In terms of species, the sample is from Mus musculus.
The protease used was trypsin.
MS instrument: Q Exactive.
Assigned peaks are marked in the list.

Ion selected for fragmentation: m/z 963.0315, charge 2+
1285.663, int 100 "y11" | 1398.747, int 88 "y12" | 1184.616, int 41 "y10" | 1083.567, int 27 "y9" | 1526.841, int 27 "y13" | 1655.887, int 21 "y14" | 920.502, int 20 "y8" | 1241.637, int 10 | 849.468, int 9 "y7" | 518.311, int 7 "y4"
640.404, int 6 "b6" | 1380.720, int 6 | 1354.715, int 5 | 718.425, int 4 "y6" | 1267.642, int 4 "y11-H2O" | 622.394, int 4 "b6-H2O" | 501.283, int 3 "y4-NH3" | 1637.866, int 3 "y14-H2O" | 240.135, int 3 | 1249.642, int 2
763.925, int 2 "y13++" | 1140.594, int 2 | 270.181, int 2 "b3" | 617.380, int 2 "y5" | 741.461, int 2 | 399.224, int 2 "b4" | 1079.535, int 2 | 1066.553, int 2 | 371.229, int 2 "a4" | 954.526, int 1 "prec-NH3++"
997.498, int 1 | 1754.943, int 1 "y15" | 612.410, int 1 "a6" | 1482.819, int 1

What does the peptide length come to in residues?
Peptide length = 17 residues.

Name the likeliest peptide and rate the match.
{"GLVEKLTTYAMTVPFVR": "secure"}

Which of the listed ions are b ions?
b3, b4 and b6.

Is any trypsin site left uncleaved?
It contains 1, located after K5.